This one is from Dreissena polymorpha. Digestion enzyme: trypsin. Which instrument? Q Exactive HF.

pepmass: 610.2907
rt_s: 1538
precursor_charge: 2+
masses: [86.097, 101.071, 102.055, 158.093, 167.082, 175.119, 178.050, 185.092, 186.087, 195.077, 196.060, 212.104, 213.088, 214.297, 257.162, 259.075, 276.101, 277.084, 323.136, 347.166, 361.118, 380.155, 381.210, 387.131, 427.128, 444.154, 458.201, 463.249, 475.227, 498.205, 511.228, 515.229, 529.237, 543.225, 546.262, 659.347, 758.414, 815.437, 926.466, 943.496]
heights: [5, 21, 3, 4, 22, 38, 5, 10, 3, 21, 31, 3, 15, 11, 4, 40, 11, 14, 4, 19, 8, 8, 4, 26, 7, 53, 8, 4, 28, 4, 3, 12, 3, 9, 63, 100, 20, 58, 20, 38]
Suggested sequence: EM[Oxidation]QGVLAEGNR
Confidence in the match: 99%
Elemental formula: C48H82N16O19S; Calculated mass: 1218.5663 Da; Precursor mass error: +0.5 ppm; From protein: Uncharacterized protein (DPMN_187128, A0A9D4DMR7); Protein positions: 361-371; Observed mass: 1218.567 Da
Fragment annotation: 175.119: y1, 475.227: y4, 546.262: y5, 659.347: y6, 758.414: y7, 815.437: y8, 943.496: y9, 277.084: b2, 158.093: y1-NH3, 458.201: y4-NH3, 529.237: y5-NH3, 926.466: y9-NH3, 463.249: y9-H2O++, 213.088: b2-CH4SO, 259.075: b2-H2O, 387.131: b3-H2O, 444.154: b4-H2O, 543.225: b5-H2O, 102.055: a1, 186.087: internal QG, 276.101: internal M[Oxidation]Q, 86.097: immonium L/I, 101.071: immonium Q